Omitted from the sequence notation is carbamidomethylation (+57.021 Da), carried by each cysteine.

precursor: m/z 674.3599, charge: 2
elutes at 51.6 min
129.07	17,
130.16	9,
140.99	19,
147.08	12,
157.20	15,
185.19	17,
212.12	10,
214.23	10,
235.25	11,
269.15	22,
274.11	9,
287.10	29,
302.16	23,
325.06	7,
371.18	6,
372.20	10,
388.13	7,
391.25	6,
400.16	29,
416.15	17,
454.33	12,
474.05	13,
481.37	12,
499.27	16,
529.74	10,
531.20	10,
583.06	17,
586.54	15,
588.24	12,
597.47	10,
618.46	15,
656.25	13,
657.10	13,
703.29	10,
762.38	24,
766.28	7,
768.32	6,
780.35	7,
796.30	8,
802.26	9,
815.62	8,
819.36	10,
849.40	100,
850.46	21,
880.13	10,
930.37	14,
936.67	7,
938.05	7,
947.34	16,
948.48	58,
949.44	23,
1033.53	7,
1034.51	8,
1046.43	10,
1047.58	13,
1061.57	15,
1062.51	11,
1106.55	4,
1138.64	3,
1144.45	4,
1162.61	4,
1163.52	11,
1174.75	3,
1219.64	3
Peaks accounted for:
147.08 y1 +K
531.20 y5
618.46 y6 +S
762.38 y8 +SG
849.40 y9 +S
948.48 y10 +V
1061.57 y11 +L
287.10 b3 +GTQ
400.16 b4 +L
499.27 b5 +V
129.07 y1-H2O
140.99 b2-H2O
269.15 b3-H2O
656.25 b7-NH3
372.20 a4
416.15 y4 or y9-H2O++
850.46 y9 isotope
949.44 y10 isotope
1062.51 y11 isotope
Candidate peptides:
* GTQLVSSGSDGLVK (prob. 99%)
PTMs: none | Formula: C56H98N16O22 | Precursor error: +0.8 ppm | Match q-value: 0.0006 | Protein: Transducin beta-like protein 3 (tbl3, Q5U3Q5) | Protein positions: 580-593 | Observed mass: 1346.705 Da

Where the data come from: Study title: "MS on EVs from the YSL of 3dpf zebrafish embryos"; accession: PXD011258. Sample: Danio rerio. Embryos dissociated with collagenase I; exosomes isolated from supernatant by ultracentrifugation; GFP-trap enrichment; nanoLC C18 100 min gradient on Orbitrap Fusion, HCD with ion trap MS2. Experimental condition: material: extracellular vesicles. The protease here was trypsin. Instrument = LTQ Orbitrap; fragmentation = HCD. Fragment tolerance: 0.5 m/z.